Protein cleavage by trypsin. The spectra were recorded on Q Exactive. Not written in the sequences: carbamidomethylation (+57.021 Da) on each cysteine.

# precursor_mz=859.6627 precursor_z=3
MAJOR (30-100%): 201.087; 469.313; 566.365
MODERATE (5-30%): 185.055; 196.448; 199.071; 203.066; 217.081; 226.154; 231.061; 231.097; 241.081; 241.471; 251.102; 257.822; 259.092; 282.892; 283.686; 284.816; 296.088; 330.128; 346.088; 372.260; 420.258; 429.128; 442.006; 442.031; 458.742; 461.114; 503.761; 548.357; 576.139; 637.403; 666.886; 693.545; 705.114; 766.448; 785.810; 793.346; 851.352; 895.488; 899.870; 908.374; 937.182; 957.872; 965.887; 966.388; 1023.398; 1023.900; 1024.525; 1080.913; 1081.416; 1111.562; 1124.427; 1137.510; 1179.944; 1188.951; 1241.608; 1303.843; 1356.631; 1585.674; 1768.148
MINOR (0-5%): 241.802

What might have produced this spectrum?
{"AEESDDDDDDDDESEEEAPPPKK": "very strong"}

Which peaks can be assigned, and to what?
201.09 b2
566.37 y5
469.31 y4
1111.56 y10
330.13 b3
637.40 y6
1023.90 y18^2 isotope
372.26 y3
908.37 y16^2
1124.43 y20^2
461.11 int DDDD
966.39 y17^2 isotope
1179.94 y21-18^2
895.49 y8
1024.53 y9
199.07 int ES-18
346.09 int DDD
283.69 y5^2
1188.95 y21^2
226.15 int PK
766.45 y7
965.89 y17^2
1023.40 y18^2
793.35 y14^2
185.06 int SD-18
420.26 int PPPK
203.07 int SD
231.06 int DD
1585.67 y14
217.08 int ES
259.09 int EE
503.76 y9-18^2
241.08 int EE-18
1080.91 y19^2
231.10 int EE-28